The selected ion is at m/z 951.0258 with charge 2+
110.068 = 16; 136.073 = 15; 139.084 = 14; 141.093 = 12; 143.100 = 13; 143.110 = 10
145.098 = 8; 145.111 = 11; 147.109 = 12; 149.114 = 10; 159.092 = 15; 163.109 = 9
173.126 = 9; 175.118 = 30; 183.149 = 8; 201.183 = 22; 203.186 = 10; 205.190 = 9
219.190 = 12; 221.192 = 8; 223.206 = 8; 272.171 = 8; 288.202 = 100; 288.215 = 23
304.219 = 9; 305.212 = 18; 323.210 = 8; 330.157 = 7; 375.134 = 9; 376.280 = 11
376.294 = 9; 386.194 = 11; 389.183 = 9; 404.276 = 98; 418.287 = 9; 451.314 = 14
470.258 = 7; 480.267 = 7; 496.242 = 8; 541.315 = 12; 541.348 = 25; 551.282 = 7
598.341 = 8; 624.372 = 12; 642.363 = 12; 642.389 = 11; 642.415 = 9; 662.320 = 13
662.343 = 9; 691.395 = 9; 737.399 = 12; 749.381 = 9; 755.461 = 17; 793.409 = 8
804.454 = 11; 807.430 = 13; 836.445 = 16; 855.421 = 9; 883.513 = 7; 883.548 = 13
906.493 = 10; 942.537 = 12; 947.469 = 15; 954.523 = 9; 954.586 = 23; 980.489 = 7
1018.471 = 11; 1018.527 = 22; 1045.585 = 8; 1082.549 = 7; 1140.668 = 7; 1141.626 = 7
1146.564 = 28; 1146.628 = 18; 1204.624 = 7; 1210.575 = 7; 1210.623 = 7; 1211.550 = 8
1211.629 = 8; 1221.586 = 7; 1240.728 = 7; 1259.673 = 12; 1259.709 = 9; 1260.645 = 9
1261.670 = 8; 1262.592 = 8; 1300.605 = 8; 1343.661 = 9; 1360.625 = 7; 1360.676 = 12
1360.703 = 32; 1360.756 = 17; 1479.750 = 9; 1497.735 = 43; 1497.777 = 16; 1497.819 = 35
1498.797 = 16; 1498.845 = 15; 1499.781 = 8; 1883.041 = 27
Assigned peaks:
* 175.118 = y1+ +R
* 288.202 = y2+ +I
* 662.320 = y5+ +MQD
* 947.469 = y7+ +WV
* 1018.527 = y8+ +A
* 1146.564 = y9+ +Q
* 1259.673 = y10+ +L
* 1360.703 = y11+ +T
* 1497.777 = y12+ +H
* 749.381 = y12++
* 404.276 = b1+ +[+304.2054]-V
* 541.348 = b2+ +H
* 642.389 = b3+ +T
* 755.461 = b4+ +L
* 883.548 = b5+ +Q
* 954.586 = b6+ +A
* 1140.668 = b7+ +W
* 1498.797 = b10+ +VMQ
* 807.430 = b11++ +D
* 1343.661 = y11-NH3+
* 1479.750 = y12-H2O+
* 624.372 = b3-H2O+
* 376.280 = a1+
* 375.134 = int(MQD)
* 159.092 = imm(W)
* 305.212 = intact tag
Peptide candidates: {"[+304.2054]-VHTLQAWVMQDIR": "99%"}
Modifications: an iTRAQ 8-plex tag on the N-terminus | Molecular formula: C78[13C]7H137N24[15N]O22S | Precursor error: +3.9 ppm | Explained intensity: 41% | Neutral mass: 1900.037 Da | Order taken from the database: M9-Q10

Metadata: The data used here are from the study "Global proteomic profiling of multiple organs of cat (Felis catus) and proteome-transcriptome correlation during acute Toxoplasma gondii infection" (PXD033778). Taxon: Felis catus. Tissue lysed in urea/thiourea, trypsin digestion, 8-plex iTRAQ labelling, SCX into 20 fractions, nanoLC on C18, TripleTOF 5600 data-dependent acquisition. Sample details: time: 7 days post-infection. enzyme=trypsin. Source instrument: TripleTOF 5600.